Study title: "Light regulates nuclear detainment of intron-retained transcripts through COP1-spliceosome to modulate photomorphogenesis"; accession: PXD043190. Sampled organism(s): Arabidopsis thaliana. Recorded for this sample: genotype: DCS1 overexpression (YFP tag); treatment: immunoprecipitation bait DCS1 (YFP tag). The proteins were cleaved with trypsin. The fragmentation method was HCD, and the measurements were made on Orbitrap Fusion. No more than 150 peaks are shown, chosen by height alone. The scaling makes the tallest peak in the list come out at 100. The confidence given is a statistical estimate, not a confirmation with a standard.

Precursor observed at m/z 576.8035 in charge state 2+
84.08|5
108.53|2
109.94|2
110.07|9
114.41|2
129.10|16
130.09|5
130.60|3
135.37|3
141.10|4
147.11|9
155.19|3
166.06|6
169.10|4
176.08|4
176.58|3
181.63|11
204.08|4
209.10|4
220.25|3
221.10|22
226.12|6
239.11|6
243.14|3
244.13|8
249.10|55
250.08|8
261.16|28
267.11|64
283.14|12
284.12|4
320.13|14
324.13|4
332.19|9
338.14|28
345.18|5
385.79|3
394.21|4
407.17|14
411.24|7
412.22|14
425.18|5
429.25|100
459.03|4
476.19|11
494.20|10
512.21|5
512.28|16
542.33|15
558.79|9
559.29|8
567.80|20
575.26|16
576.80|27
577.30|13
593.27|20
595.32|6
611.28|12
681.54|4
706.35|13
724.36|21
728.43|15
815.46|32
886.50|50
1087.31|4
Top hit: EHASSVLPANK
Match probability: 99%
Modified residues: none
Elemental formula: C49H81N15O17
Calculated mass: 1151.5935 Da
Mass error: -0.9 ppm
Bonds covered: 10 of 10
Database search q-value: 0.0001
Cleavage: one end was not made by the enzyme
Identified fragments:
* 84.08 = immonium K-NH3
* 110.07 = immonium H
* 129.10 = y_1-H2O
* 130.09 = y_1-NH3
* 141.10 = int. PA-CO
* 147.11 = y_1
* 169.10 = int. PA
* 209.10 = int. HA
* 239.11 = a_2
* 243.14 = y_2-H2O
* 244.13 = y_2-NH3
* 249.10 = b_2-H2O
* 261.16 = y_2
* 267.11 = b_2
* 283.14 = int. PAN
* 320.13 = b_3-H2O
* 332.19 = y_3
* 338.14 = b_3
* 345.18 = int. ASSV
* 407.17 = b_4-H2O
* 411.24 = y_4-H2O
* 412.22 = y_4-NH3
* 425.18 = b_4
* 429.25 = y_4
* 494.20 = b_5-H2O
* 512.21 = b_5
* 512.28 = y_10^2
* 542.33 = y_5
* 567.80 = precursor-H2O^2
* 576.80 = precursor^2
* 593.27 = b_6-H2O
* 611.28 = b_6
* 706.35 = b_7-H2O
* 724.36 = b_7
* 728.43 = y_7
* 815.46 = y_8
* 886.50 = y_9